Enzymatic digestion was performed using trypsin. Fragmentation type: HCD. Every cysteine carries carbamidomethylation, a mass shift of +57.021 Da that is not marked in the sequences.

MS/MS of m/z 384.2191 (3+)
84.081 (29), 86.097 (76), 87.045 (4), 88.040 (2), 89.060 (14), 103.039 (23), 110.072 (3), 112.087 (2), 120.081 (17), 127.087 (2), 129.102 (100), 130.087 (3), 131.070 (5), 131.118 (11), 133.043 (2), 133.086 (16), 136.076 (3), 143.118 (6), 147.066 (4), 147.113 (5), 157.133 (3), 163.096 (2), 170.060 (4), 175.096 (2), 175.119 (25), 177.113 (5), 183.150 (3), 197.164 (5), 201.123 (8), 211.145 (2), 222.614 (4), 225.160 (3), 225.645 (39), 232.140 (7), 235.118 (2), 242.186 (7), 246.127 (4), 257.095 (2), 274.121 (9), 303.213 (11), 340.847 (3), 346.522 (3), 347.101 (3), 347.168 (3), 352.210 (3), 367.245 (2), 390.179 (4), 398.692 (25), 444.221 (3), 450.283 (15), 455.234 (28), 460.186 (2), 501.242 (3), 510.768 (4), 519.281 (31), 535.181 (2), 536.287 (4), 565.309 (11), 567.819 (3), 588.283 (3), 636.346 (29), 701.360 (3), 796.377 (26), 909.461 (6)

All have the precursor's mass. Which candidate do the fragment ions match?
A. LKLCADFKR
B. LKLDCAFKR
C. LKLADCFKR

Pick A, LKLCADFKR. Matched ions (b and y): 13 for A, 11 for B and 11 for C.

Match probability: 0.99
Annotated peaks: 84.081 = imm(K-NH3), 86.097 = imm(L/I), 88.040 = imm(D), 112.087 = imm(R-NH3), 120.081 = imm(F), 133.043 = imm(C(cam)), 175.119 = y1, 225.160 = b2-NH3, 225.645 = y3²⁺, 242.186 = b2, 246.127 = int(LC-CO), 274.121 = int(LC), 303.213 = y2, 346.522 = y8³⁺, 347.101 = int(CAD), 390.179 = y6-NH3²⁺, 398.692 = y6²⁺, 450.283 = y3, 455.234 = y7²⁺, 460.186 = int(LCAD), 510.768 = y8-NH3²⁺, 519.281 = y8²⁺, 565.309 = y4, 636.346 = y5, 701.360 = b6, 796.377 = y6, 909.461 = y7